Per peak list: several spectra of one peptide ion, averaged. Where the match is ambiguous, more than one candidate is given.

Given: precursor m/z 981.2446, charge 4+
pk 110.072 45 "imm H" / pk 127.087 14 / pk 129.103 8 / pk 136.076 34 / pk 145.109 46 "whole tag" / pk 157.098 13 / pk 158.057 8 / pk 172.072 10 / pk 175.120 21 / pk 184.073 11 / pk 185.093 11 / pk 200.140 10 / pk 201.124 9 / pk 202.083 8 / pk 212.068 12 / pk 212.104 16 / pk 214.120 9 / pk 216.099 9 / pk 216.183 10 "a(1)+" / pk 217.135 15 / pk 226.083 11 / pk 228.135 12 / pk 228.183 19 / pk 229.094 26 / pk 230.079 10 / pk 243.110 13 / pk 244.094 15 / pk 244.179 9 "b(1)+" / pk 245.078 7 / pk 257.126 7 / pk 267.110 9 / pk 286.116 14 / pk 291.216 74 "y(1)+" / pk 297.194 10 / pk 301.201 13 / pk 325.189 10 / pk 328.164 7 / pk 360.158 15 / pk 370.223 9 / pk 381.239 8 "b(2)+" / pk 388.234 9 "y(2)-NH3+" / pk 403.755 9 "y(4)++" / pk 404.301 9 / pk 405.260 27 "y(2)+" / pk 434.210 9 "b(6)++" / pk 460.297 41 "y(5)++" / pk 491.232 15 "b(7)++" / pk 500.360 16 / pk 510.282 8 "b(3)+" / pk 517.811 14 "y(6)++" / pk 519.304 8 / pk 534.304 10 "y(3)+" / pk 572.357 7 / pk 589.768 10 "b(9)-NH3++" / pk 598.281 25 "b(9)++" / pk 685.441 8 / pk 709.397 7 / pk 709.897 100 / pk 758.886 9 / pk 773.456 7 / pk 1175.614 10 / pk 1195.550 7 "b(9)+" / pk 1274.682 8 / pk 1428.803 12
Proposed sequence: (+144.10)-VHENNENVDILENEVK(+144.10)DNVT(+79.97)VDDIK(+144.10)ENK(+144.10) (strong, 90%)
Modified residues: an iTRAQ 4-plex tag on the N-terminus, an iTRAQ 4-plex tag on K16, phosphorylation on T20, an iTRAQ 4-plex tag on K25 and an iTRAQ 4-plex tag on K28 | Elemental formula: C152[13C]12H270N43[15N]4O61P | Matched intensity: 37% | Order not fixed by the main ion series: N4-E6, V8-D9, I10-D22

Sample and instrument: The sample material stems from Plasmodium falciparum. Note that fragmentation was by HCD.